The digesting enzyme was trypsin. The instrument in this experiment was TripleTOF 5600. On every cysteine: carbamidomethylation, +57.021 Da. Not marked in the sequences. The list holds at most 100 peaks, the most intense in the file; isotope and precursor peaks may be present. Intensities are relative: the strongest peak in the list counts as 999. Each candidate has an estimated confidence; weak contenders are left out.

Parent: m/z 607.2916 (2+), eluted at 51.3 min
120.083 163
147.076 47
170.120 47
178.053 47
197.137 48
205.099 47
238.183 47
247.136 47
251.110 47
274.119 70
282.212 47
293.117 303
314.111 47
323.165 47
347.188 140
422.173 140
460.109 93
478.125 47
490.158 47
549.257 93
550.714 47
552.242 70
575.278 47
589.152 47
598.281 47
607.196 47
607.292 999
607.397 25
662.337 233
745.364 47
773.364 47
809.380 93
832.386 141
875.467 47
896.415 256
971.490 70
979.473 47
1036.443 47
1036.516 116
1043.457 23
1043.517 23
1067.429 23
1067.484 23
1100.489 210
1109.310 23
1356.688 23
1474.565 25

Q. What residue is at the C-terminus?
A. Residue: lysine (K).

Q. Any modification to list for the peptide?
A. Yes, it is modified: oxidation on M5.

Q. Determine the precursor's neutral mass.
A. 1212.569 Da, which is the difference m/z − 1.00728 multiplied by 2.

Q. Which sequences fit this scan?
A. IGFSM(ox)ISDAEK
Certainty: 99%
Competing matches: none in contention

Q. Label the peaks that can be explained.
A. 347.188 (y3); 549.257 (y5); 662.337 (y6); 809.380 (y7); 896.415 (y8); 1043.457 (y9); 1100.489 (y10); 552.242 (b5); 1067.484 (b10); 323.165 (y6-NH3++); 979.473 (y9-CH4SO); 598.281 (precursor-H2O++); 607.292 (precursor++); 120.083 (imm(F))